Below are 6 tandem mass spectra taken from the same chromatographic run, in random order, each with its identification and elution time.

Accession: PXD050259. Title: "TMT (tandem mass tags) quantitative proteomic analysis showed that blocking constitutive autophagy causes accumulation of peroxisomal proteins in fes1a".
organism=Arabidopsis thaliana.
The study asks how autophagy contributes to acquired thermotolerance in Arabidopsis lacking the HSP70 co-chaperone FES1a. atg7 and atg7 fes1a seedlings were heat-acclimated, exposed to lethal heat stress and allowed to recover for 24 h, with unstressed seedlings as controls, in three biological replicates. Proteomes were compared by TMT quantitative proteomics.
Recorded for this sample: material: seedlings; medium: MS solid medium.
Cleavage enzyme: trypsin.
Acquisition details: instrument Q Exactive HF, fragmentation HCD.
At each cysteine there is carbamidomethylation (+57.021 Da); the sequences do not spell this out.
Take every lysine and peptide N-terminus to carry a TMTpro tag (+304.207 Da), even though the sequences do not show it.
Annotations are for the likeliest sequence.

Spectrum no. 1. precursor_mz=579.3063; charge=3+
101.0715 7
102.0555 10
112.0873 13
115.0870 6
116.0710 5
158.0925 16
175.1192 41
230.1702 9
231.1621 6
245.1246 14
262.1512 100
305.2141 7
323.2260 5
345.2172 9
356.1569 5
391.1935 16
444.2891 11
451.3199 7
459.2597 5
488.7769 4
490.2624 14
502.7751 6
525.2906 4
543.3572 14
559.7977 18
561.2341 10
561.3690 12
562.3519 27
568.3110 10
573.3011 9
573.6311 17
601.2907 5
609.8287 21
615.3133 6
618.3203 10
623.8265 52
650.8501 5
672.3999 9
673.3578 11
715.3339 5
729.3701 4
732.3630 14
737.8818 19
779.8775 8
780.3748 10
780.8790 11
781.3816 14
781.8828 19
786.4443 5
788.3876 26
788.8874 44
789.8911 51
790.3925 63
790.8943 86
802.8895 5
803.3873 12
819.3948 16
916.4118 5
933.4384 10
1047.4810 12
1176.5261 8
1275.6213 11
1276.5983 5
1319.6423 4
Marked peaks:
175.1192  y1 +R
262.1512  y2 +S
391.1935  y3 +E
490.2624  y4 +V
618.3203  y5 +Q
732.3630  y6 +N
819.3948  y7 +S
933.4384  y8 +N
1047.4810  y9 +N
1176.5261  y10 +E
231.1621  b1²⁺ +R
345.2172  b3²⁺ +VE
459.2597  b5²⁺ +NN
502.7751  b6²⁺ +S
559.7977  b7²⁺ +N
623.8265  b8²⁺ +Q
673.3578  b9²⁺ +V
737.8818  b10²⁺ +E
158.0925  y1-NH3
245.1246  y2-NH3
601.2907  y5-NH3
715.3339  y6-NH3
916.4118  y8-NH3
543.3572  b2-NH3
672.3999  b3-NH3
786.4443  b4-NH3
615.3133  b8-NH3²⁺
729.3701  b10-NH3²⁺
573.3011  precursor-H2O³⁺
573.6311  precursor-NH3³⁺
101.0715  imm Q
102.0555  imm E
112.0873  imm R-NH3
305.2141  intact tag
First choice: RVENNSNQVESR (prob. 99%)
Eluted at 13.3 min

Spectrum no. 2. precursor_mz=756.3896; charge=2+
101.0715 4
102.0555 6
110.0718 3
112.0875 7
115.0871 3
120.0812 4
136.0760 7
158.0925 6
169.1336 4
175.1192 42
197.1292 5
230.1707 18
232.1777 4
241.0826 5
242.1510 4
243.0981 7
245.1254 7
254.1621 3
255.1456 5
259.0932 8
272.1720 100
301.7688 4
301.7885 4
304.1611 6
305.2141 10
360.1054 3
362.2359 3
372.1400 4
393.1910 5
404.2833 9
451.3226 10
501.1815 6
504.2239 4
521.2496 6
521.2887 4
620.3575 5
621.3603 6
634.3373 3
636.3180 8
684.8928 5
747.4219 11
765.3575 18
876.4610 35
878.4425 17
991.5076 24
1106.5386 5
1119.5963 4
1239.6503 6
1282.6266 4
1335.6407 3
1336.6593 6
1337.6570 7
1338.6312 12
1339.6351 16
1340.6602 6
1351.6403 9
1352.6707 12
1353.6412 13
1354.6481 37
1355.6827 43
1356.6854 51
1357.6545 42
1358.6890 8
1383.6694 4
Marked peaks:
175.1192  y1 +R
393.1910  y3 +MS
521.2496  y4 +Q
634.3373  y5 +L
747.4219  y6 +L
876.4610  y7 +E
521.2887  b2 +TD
636.3180  b3 +D
765.3575  b4 +E
878.4425  b5 +L
1337.6570  b9
158.0925  y1-NH3
245.1254  y2-NH3
504.2239  y4-NH3
360.1054  internal DDE
101.0715  imm Q
102.0555  imm E
112.0875  imm R-NH3
305.2141  intact tag
First choice: TDDELLQMSR (prob. 99%)
Eluted at 58.2 min

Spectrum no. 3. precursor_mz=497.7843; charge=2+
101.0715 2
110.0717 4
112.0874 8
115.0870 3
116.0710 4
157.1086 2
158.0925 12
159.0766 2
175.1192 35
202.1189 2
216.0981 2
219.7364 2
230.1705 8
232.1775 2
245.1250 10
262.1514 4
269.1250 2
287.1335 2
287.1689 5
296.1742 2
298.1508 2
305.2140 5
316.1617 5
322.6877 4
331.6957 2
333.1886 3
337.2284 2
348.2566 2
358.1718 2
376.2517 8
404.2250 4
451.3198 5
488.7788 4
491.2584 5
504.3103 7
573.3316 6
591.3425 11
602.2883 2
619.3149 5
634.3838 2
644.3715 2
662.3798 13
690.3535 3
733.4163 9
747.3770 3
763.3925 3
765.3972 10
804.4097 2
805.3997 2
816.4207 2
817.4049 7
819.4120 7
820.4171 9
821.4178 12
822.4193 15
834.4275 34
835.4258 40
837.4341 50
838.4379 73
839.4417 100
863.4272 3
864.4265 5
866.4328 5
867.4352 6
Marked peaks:
175.1192  y1 +R
262.1514  y2 +S
333.1886  y3 +A
404.2250  y4 +A
491.2584  y5 +S
619.3149  y6 +Q
376.2517  b1 +A
504.3103  b2 +Q
591.3425  b3 +S
662.3798  b4 +A
733.4163  b5 +A
157.1086  y1-H2O
158.0925  y1-NH3
245.1250  y2-NH3
316.1617  y3-NH3
602.2883  y6-NH3
573.3316  b3-H2O
644.3715  b4-H2O
348.2566  a1
634.3838  a4
488.7788  precursor-H2O²⁺
269.1250  internal QSA-H2O
287.1335  internal QSA
358.1718  internal QSAA
101.0715  imm Q
112.0874  imm R-NH3
305.2140  intact tag
First choice: AQSAASR (prob. 99%)
Eluted at 11.0 min

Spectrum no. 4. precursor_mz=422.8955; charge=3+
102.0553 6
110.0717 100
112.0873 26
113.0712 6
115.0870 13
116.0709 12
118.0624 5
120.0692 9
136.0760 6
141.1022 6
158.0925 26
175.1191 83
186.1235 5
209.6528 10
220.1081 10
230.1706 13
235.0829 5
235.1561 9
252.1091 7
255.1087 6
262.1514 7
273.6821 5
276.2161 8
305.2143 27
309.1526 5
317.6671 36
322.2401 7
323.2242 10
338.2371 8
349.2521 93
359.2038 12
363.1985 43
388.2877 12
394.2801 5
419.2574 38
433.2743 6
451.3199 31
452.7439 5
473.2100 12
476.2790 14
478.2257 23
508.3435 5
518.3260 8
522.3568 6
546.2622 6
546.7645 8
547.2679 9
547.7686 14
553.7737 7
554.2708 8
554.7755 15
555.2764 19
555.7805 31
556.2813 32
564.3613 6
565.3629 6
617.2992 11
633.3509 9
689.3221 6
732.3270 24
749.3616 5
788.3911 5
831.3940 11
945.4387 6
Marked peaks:
175.1191  y1 +R
262.1514  y2 +S
363.1985  y3 +T
478.2257  y4 +D
317.6671  y5²⁺ +R
419.2574  b1 +N
518.3260  b2 +V
633.3509  b3 +D
452.7439  b5²⁺ +RD
158.0925  y1-NH3
617.2992  y5-NH3
309.1526  y5-NH3²⁺
732.3270  y6-NH3
831.3940  y7-NH3
112.0873  imm R-NH3
305.2143  intact tag
First choice: NVDRDTSR (prob. 99%)
Eluted at 11.6 min

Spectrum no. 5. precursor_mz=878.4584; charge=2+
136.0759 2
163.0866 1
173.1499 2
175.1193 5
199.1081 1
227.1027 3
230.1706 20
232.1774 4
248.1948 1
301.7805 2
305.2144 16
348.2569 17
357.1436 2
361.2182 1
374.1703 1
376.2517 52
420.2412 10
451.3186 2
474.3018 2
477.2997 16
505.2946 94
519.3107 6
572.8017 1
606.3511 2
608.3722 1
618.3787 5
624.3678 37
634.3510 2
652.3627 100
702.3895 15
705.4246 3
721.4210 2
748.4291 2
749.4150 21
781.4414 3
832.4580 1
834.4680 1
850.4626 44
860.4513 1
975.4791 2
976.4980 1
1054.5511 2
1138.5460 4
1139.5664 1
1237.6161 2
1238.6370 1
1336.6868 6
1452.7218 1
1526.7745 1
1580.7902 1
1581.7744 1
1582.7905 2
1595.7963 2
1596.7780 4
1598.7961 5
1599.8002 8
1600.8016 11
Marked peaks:
175.1193  y1 +R
361.2182  y3 +SV
474.3018  y4 +L
702.3895  y6 +NN
975.4791  y9 +SAD
1138.5460  y10 +Y
1237.6161  y11 +V
1336.6868  y12 +V
420.2412  b1 +D
519.3107  b2 +V
618.3787  b3 +V
781.4414  b4 +Y
1054.5511  b7 +SAD
850.4626  b5-H2O
136.0759  imm Y
305.2144  intact tag
First choice: DVVYSADNNLSVR (prob. 90%)
Eluted at 52.6 min

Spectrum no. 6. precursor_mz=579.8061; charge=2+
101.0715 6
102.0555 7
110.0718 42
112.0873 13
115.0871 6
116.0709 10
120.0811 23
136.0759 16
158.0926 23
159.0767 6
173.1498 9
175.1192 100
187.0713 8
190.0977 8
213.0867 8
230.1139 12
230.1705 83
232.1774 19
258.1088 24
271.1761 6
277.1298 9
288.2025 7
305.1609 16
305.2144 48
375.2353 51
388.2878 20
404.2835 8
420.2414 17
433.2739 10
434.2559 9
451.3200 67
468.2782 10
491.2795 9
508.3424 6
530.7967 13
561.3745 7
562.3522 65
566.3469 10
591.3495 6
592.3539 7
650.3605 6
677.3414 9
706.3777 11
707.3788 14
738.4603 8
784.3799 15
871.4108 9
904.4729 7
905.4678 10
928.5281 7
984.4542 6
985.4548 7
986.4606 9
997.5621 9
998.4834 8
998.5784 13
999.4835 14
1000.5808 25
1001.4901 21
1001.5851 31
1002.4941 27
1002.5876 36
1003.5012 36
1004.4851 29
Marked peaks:
175.1192  y1 +R
288.2025  y2 +L
375.2353  y3 +S
468.2782  b1 +Y
784.3799  b4 +SND
871.4108  b5 +S
158.0926  y1-NH3
271.1761  y2-NH3
112.0873  imm R-NH3
136.0759  imm Y
305.2144  intact tag
First choice: YSNDSLR (prob. 95%)
Eluted at 29.0 min